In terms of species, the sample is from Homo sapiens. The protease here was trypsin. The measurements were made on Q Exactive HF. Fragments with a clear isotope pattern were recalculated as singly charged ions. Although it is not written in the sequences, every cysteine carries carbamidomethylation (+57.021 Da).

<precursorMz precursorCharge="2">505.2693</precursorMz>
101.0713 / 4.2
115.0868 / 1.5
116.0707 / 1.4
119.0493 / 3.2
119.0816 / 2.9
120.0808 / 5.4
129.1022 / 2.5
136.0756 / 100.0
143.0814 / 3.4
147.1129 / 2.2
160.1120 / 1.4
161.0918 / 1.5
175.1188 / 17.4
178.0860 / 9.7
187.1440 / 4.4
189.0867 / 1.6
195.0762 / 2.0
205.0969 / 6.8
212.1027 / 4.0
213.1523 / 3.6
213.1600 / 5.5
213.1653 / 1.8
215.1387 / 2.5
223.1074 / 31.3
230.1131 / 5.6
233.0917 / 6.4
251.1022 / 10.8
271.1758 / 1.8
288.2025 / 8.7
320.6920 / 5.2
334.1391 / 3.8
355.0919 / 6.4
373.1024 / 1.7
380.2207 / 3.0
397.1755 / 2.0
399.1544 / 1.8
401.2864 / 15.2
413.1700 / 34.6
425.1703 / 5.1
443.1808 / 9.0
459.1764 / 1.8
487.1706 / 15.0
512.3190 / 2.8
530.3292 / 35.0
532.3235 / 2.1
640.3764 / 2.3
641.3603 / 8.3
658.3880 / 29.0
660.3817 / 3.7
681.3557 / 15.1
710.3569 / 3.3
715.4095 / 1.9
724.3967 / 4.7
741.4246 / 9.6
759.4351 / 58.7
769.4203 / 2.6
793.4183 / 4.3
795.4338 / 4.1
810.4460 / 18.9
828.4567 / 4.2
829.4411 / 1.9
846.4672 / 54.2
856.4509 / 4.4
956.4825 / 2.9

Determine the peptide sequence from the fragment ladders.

With m/z 505.2693 and charge 2+, the precursor has a neutral mass of 1008.524 Da.

y series read C-terminus first; origin at water plus a proton (19.018):
y1 175.1188: +156.1010 = R
y2 288.2025: +113.0837 = L/I
y3 401.2864: +113.0839 = L/I
y4 530.3292: +129.0428 = E
y5 658.3880: +128.0588 = Q
y6 759.4351: +101.0471 = T
y7 846.4672: +87.0321 = S
What remains between the final y ion and the whole peptide (MH+)? 163.06 = Y

Match: YSTQELLR, calculated mass 1008.524 Da. These steps cannot tell L from I.

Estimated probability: 99%
Assigned peaks:
101.0713 → imm. Q
136.0756 → imm. Y
161.0918 → internal-ST-CO
175.1188 → y1
189.0867 → internal-ST
212.1027 → internal-TQ-H2O
223.1074 → a2
230.1131 → internal-TQ
233.0917 → b2-H2O
251.1022 → b2
271.1758 → y2-NH3
288.2025 → y2
320.6920 → y5-H2O^2
334.1391 → b3-H2O
380.2207 → y6^2
401.2864 → y3
512.3190 → y4-H2O
530.3292 → y4
640.3764 → y5-H2O
641.3603 → y5-NH3
658.3880 → y5
741.4246 → y6-H2O
759.4351 → y6
828.4567 → y7-H2O
829.4411 → y7-NH3
846.4672 → y7